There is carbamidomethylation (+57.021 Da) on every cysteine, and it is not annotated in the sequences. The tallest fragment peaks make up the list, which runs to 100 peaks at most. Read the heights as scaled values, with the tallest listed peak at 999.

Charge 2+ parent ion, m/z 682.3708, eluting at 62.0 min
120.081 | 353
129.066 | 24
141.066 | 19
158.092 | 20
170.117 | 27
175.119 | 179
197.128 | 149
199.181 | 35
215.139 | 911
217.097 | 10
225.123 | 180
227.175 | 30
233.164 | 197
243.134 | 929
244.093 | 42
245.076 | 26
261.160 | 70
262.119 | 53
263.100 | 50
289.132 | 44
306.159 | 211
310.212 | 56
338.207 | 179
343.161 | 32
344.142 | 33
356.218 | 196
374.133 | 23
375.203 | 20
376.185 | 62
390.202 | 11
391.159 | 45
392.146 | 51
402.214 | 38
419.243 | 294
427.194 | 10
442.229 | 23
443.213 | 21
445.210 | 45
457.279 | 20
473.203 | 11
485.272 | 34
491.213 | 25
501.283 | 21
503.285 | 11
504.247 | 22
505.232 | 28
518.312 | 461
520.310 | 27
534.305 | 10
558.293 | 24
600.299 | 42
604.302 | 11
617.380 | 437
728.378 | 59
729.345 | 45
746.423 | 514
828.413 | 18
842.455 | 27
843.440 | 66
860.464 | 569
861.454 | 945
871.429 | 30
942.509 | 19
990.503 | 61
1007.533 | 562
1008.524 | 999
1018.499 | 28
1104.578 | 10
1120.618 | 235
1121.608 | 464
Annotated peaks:
y1 +R: 175.119
y2 +M: 306.159
y3 +I: 419.243
y4 +V: 518.312
y5 +V: 617.380
y6 +E: 746.423
y7 +N(deam): 861.454
y8 +F: 1008.524
y9 +L: 1121.608
b2 +EL: 243.134
b3 +L: 356.218
b4 +F: 503.285
y1-NH3: 158.092
y2-NH3: 289.132
y3-NH3: 402.214
y4-NH3: 501.283
y7-H2O: 843.440
y8-H2O: 990.503
y9-NH3: 1104.578
b2-H2O: 225.123
b3-H2O: 338.207
b4-H2O: 485.272
b5-H2O: 600.299
b6-H2O: 729.345
b7-H2O: 828.413
a2: 215.139
internal LL-CO: 199.181
internal LL: 227.175
internal LF-CO: 233.164
internal N(deam)E: 245.076
internal LF: 261.160
internal FN(deam): 263.100
internal FN(deam)E-H2O: 374.133
internal LFN(deam): 376.185
internal FN(deam)E: 392.146
internal N(deam)EVV: 443.213
internal FN(deam)EV: 491.213
internal LFN(deam)E: 505.232
imm(F): 120.081
Interpretation: ELLFN(deam)EVVIMR (0.75); or ELLFNEVVIMR picked at isotope +1 (0.25)
A deamidated peptide is hard to tell from a heavier isotope of the unmodified one.

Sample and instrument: The biological source of the sample is Homo sapiens. Cleaved with trypsin. Precursors were fragmented using HCD.